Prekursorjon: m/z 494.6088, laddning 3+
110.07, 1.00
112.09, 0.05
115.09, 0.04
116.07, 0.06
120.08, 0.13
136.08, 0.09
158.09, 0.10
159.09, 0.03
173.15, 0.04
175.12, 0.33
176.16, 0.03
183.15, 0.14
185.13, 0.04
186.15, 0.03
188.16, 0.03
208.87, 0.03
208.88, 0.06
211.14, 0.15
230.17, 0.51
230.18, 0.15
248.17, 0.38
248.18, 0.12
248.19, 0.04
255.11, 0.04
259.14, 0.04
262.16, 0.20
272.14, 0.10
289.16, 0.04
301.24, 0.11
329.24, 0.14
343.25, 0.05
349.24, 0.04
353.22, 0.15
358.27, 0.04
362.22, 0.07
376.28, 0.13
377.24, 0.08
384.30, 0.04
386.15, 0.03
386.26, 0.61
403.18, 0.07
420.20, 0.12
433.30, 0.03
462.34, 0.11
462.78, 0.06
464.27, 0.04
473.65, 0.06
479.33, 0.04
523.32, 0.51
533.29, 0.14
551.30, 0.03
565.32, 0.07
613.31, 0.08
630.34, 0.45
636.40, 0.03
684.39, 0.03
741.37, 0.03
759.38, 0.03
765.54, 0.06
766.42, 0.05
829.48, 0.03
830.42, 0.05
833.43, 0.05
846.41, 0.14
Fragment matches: y1 +R (175.12); y2 +N (289.16); y3 +M (420.20); y4 +L (533.29); y5 +P (630.34); y6 +E (759.38); y7 +S (846.41); b1 +[+229.1629]-V (329.24); b2 +G (386.26); b3 +H (523.32); b3^2 (262.16); b4 +L (636.40); b5^2 +S (362.22); y1-NH3 (158.09); y2-NH3 (272.14); y3-NH3 (403.18); y5-NH3 (613.31); y6-H2O (741.37); b5-H2O^2 (353.22); a1 (301.24); a2 (358.27); internal PL-CO (183.15); internal PL (211.14); imm H (110.07); imm R-NH3 (112.09); cleaved tag (230.17)
Candidates, best first:
1. [+229.1629]-VGHLSEPLMNR (prob. 99%)
Modified residues: a TMT 6/10/11-plex tag on the N-terminus; Theoretical neutral mass: 1480.8023 Da; Error: +1.5 ppm; Explained intensity: 69%; Backbone bonds with an ion: 10 of 10; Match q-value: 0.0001; Protein's organism: Homo sapiens; Observed mass: 1480.805 Da; Order taken from the database: none

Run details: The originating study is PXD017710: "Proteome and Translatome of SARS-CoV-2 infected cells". The sample derives from Homo sapiens. Recorded for this sample: run type: fraction series; material: cells; fraction: 8. Peptides were generated by digestion with trypsin. Fragmentation: HCD; instrument: Q Exactive HF.